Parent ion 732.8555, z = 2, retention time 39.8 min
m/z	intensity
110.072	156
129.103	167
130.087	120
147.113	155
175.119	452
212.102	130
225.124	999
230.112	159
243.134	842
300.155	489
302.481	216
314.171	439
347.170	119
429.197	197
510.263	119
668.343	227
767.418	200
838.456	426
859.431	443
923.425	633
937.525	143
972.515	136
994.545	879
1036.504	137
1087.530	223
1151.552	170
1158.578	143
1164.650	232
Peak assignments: y1+ = 147.113 | y8+ = 923.425 | y9+ = 1036.504 | b2+ = 243.134 | b3+ = 314.171 | b4+ = 429.197 | y1-H2O+ = 129.103 | y1-NH3+ = 130.087 | y8-CH4SO+ = 859.431 | y9-CH4SO+ = 972.515 | y11-CH4SO+ = 1158.578 | b2-H2O+ = 225.124 | int(IAD) = 300.155
Leading candidate: [Acetyl]-SIADISEERM[Oxidation]GAK
ID confidence: 99%
Alternatives: none close
Theoretical neutral mass: 1463.6926 Da | Precursor mass error: +2.6 ppm | Matched intensity: 56% | Bonds covered: 5 of 12 | Stretches of unproven order: S1-I2, S6-A12
Probably co-isolated: ATGAGLGVAVHAIGDR (2+), giving y1+ = 175.119 | b3+ = 230.112 | y3+ = 347.170 | y6+ = 668.343 | y7+ = 767.418 | y8+ = 838.456 | y9+ = 937.525 | y10+ = 994.545 | y12+ = 1164.650

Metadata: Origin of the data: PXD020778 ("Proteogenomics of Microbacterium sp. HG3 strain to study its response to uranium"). The analysed material came from Microbacterium sp. Sample conditions: strain: HG3. Enzyme: trypsin. The instrument in this experiment was Q Exactive HF.